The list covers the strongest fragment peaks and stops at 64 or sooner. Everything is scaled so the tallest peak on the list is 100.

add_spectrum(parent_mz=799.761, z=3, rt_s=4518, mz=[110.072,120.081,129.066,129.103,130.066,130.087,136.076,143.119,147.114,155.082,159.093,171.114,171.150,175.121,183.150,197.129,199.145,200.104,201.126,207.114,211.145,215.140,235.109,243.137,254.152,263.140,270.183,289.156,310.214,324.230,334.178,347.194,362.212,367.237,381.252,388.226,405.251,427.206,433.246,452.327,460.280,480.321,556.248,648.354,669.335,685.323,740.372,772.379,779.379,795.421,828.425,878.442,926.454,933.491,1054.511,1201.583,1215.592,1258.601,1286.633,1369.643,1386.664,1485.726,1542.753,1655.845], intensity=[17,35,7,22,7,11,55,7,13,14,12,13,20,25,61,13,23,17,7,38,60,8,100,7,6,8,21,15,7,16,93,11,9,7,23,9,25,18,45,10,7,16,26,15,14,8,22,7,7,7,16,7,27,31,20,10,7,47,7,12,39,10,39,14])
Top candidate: YAVVVPIIGVQGFQWAIEHDR - secure, 99%
Modifications: none; Formula: C113H169N29O29; Monoisotopic mass: 2396.2641 Da; Share of listed intensity explained: 82%; Cleavages seen: 17 of 20; Measured neutral mass: 2396.261 Da
Fragment ions: 110.07 -> imm H, 120.08 -> imm F, 136.08 -> imm Y, 143.12 -> internal AV-CO, 159.09 -> imm W, 171.11 -> internal AV, 171.15 -> internal VV-CO, 175.12 -> y1, 183.15 -> internal PI-CO, 197.13 -> internal VP, 199.15 -> internal VV, 207.11 -> a2, 211.15 -> internal PI, 215.14 -> internal IE-CO, 235.11 -> b2, 243.14 -> internal IE, 270.18 -> internal AVV, 310.21 -> internal VPI, 324.23 -> internal PII, 334.18 -> b3, 381.25 -> internal PIIG, 405.25 -> a4, 427.21 -> y3, 433.25 -> b4, 480.32 -> internal PIIGV, 556.25 -> y4, 669.34 -> y5, 685.32 -> y11-NH3²⁺, 740.37 -> y6, 828.43 -> y14²⁺, 926.45 -> y7, 933.49 -> y16²⁺, 1054.51 -> y8, 1201.58 -> y9, 1258.60 -> y10, 1369.64 -> y11-NH3, 1386.66 -> y11, 1485.73 -> y12, 1542.75 -> y13, 1655.85 -> y14

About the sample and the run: The digestion used trypsin. The method of fragmentation was HCD.